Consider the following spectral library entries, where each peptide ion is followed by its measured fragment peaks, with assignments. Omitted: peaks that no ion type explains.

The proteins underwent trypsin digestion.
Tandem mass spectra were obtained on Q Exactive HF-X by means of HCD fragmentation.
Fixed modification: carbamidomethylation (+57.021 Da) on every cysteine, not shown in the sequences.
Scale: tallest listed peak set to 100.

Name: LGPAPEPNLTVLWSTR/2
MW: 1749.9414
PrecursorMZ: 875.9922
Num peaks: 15
175.12 39 y_1
226.12 21 int GPA
268.17 50 b_3
311.21 50 a_4
325.19 15 int PNL
339.21 35 b_4
363.20 16 y_3
593.84 42 y_10^2
662.37 16 y_5
706.89 46 y_12^2
790.93 21 y_14^2
819.45 17 y_15^2
862.49 19 y_7
1186.67 76 y_10
1412.77 100 y_12
Reliability: very strong, 99%